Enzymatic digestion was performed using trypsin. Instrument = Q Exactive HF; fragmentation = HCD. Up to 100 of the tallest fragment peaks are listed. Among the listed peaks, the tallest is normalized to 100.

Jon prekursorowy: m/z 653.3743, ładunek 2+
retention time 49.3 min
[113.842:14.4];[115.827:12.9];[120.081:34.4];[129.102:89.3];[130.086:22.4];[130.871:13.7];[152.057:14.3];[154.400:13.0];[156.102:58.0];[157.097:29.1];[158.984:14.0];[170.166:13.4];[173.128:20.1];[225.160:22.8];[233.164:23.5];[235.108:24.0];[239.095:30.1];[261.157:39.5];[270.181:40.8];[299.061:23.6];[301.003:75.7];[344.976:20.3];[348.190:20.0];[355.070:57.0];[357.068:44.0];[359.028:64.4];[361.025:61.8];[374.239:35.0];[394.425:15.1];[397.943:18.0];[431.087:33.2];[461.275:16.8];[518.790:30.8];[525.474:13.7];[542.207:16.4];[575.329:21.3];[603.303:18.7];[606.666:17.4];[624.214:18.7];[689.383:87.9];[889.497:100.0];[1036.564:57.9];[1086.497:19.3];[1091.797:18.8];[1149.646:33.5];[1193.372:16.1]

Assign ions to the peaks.
  261.16 y2 +NK
  374.24 y3 +L
  689.38 y6 +SEV
  889.50 y7 +K[Lactyl]
  1036.56 y8 +F
  518.79 y8^2
  1149.65 y9 +L
  575.33 y9^2
  157.10 b2 +GV
  270.18 b3 +L
  130.09 y1-17
  129.10 a2
  348.19 internal FK[Lactyl]
  461.28 internal LFK[Lactyl]
  120.08 Imm-F

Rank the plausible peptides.
GVLFK[Lactyl]SEVLNK
Estimated confidence: 0.90

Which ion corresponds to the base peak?
The peak at m/z 889.497 belongs to y7, i.e. the last 7 residues (KSEVLNK), charge 1+.

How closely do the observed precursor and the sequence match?
theoretical_mz=653.3743; error=0.0 ppm.

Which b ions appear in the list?
b2 and b3.